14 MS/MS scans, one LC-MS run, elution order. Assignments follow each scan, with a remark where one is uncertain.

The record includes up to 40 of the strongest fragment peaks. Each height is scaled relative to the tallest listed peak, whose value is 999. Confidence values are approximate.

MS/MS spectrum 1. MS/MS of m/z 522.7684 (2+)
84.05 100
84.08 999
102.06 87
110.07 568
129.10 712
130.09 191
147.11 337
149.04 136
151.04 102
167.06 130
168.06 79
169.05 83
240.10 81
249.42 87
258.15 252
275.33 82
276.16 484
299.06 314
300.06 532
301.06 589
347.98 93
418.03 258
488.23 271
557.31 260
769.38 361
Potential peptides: {"KGGQSVPDEK": "moderate, 80%", "something unlisted": "very weak, 20%"}
Peak labels:
84.05  E-H2O immonium
84.08  K-NH3 immonium
102.06  E immonium
129.10  y1-H2O
130.09  y1-NH3
147.11  y1
258.15  y2-H2O
276.16  y2
488.23  y4
557.31  b6
769.38  b8

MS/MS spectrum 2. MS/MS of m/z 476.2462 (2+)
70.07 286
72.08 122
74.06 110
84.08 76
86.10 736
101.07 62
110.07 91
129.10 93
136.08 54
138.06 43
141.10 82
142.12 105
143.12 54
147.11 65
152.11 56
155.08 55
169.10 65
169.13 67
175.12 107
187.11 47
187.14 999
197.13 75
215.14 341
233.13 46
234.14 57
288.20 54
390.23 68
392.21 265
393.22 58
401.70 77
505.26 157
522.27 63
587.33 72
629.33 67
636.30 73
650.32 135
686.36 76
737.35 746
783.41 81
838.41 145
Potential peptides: {"LTSGAEFAR": "strong, 90%"}
Peak labels:
74.06  T immonium
86.10  L/I immonium
175.12  y1
187.14  a2
197.13  b2-H2O
215.14  b2
393.22  y3
522.27  y4
650.32  y6
737.35  y7
838.41  y8

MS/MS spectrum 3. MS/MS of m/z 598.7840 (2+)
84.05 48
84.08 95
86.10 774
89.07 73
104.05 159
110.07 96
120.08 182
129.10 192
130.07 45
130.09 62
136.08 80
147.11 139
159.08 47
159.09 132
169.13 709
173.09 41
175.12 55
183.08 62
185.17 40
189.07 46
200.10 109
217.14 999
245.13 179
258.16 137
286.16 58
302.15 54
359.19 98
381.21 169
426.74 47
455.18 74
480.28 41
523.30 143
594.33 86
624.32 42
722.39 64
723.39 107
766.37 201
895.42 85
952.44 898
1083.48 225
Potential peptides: not identified

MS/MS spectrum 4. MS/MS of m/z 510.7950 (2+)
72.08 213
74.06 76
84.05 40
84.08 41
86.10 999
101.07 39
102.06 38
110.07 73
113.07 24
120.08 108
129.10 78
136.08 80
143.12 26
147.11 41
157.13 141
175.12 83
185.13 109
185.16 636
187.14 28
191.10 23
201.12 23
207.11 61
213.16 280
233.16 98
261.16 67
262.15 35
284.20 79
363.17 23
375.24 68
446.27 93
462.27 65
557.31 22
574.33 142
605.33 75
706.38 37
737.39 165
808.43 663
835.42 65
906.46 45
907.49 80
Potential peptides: {"IVAAYAGVTR": "weak, 40%", "IVAYAAGVTR": "very weak, 25%", "something unlisted": "very weak, 35%"}
These differ by one swap of neighbours.
Peak labels, assuming the first:
72.08  V immonium
74.06  T immonium
86.10  L/I immonium
136.08  Y immonium
175.12  y1
185.16  a2
201.12  internal-VT
213.16  b2
284.20  b3
363.17  internal-AYAG
375.24  y3
737.39  y7
808.43  y8

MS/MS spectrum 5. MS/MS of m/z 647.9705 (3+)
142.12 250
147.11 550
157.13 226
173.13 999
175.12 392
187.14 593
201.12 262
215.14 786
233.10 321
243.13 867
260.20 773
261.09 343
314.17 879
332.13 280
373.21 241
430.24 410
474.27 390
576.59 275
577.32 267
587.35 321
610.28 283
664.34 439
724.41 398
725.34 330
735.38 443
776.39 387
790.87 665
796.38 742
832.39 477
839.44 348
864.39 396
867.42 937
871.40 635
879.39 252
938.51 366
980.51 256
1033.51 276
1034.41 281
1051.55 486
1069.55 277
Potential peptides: no reliable match

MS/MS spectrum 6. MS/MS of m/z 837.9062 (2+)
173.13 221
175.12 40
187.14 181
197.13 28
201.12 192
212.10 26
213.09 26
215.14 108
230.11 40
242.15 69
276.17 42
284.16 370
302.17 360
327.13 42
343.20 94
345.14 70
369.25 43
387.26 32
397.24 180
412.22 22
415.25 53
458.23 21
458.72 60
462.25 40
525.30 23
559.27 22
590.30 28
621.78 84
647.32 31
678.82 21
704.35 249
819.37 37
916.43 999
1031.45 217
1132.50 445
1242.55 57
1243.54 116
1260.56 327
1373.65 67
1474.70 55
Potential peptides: not identified

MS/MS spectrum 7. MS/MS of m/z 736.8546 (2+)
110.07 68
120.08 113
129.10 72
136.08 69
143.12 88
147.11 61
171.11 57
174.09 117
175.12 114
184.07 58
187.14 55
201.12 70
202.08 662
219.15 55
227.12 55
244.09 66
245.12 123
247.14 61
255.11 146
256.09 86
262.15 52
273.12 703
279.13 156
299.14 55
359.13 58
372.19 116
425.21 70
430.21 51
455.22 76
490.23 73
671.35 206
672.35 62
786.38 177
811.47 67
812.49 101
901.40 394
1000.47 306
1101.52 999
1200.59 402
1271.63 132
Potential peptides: no reliable match

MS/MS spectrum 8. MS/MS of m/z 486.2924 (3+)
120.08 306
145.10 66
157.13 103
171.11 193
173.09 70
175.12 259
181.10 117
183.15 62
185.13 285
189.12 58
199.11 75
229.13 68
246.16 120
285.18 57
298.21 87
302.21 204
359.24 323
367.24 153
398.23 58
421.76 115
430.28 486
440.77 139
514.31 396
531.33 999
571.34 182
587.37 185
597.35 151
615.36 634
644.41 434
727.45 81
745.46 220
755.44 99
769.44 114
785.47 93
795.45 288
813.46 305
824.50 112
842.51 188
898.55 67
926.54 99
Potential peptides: no reliable match

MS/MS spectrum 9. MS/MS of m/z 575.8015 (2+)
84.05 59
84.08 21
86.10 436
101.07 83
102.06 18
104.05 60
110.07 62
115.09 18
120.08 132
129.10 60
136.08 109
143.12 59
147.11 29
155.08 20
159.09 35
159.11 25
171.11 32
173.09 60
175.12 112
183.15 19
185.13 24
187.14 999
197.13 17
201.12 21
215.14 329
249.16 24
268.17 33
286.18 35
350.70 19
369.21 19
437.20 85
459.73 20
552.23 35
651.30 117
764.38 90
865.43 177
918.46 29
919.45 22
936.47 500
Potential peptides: {"TIADFRSANR": "very weak, 25%", "something unlisted": "moderate, 75%"}
Peak labels:
86.10  L/I immonium
120.08  F immonium
175.12  y1
185.13  internal-IA
187.14  a2
197.13  b2-H2O
215.14  b2
268.17  b3-H2O
286.18  b3
459.73  y8-H2O²⁺
865.43  y7
918.46  y8-H2O
936.47  y8

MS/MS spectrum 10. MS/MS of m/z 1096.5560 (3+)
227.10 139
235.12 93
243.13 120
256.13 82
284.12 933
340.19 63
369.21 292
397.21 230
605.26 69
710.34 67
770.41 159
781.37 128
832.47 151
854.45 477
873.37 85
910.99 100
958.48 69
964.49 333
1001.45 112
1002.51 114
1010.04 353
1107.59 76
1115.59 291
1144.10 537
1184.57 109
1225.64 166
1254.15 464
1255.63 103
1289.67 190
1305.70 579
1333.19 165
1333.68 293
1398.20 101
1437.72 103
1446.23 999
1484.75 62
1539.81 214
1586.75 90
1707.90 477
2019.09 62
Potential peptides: unidentified

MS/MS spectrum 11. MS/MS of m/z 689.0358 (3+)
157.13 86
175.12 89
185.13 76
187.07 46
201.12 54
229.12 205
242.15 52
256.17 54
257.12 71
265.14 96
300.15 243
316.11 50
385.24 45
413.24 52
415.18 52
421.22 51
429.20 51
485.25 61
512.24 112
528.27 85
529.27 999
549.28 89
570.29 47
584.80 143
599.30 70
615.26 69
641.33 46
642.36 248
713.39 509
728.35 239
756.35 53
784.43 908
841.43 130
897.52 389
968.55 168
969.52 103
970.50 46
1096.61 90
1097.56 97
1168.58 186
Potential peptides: unassigned

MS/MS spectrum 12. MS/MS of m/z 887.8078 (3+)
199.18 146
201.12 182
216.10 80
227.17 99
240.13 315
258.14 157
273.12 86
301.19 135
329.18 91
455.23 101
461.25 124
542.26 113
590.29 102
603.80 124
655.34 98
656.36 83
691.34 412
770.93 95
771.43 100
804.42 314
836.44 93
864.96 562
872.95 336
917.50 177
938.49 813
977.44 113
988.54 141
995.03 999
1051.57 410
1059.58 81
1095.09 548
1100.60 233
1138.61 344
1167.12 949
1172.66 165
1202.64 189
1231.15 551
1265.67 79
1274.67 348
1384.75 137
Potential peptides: none found

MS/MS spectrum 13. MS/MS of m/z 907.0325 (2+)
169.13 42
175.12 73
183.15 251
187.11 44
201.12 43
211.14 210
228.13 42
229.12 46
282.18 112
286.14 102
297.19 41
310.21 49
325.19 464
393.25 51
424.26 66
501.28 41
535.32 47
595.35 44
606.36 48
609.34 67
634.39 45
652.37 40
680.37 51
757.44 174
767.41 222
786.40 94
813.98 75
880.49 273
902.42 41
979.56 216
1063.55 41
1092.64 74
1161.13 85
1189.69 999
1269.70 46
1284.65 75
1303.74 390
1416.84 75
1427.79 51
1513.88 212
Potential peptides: not identified

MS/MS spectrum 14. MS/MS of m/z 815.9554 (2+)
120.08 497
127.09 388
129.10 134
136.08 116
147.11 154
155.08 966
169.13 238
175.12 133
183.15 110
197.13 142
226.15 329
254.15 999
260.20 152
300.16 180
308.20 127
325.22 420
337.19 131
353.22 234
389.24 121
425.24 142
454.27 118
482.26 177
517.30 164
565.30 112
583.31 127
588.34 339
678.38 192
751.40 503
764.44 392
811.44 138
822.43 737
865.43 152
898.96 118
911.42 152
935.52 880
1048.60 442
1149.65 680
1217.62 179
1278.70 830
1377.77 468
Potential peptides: not identified

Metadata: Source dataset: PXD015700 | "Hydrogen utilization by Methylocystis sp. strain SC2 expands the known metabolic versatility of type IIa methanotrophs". Source species: Methylocystis hydrogenophila. Experimental condition: strain: SC2; material: cells. Protease: trypsin. For these measurements the instrument was Q Exactive.